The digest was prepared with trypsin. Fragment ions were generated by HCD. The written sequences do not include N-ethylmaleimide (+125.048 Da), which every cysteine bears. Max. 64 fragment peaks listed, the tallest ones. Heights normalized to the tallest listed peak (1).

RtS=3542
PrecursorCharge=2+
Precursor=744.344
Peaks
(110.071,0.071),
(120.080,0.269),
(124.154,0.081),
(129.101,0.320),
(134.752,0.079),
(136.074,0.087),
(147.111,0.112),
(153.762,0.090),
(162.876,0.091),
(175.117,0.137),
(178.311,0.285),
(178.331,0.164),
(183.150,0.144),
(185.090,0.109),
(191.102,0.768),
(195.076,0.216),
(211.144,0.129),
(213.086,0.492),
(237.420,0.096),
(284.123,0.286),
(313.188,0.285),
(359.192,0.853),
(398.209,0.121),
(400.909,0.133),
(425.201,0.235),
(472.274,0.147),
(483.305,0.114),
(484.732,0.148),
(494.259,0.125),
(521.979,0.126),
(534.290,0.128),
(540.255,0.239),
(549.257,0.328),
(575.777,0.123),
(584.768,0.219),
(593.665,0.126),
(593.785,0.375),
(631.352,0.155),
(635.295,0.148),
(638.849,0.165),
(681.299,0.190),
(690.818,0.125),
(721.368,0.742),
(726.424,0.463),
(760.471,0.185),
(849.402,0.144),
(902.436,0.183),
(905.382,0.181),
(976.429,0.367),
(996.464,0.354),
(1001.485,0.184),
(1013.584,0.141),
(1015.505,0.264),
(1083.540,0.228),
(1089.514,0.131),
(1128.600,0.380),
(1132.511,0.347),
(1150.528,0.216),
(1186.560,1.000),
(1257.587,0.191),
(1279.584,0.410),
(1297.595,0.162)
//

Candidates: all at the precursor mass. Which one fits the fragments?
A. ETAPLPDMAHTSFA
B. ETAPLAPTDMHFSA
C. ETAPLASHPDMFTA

Option C, ETAPLASHPDMFTA.

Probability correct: 0.99
Identified fragments: H immonium at 110.071; F immonium at 120.080; internal PL-CO at 183.150; y2 at 191.102; internal PL at 211.144; b2-H2O at 213.086; b3-H2O at 284.123; b5-H2O at 494.259; b11++ at 575.777; y11-H2O++ at 584.768; y11++ at 593.785; y6 at 681.299; b13-H2O++ at 690.818; y8 at 905.382; y9 at 976.429; b10-H2O at 1001.485; y10 at 1089.514; b11-H2O at 1132.511; b11 at 1150.528; y11 at 1186.560; y12 at 1257.587; b12-H2O at 1279.584; b12 at 1297.595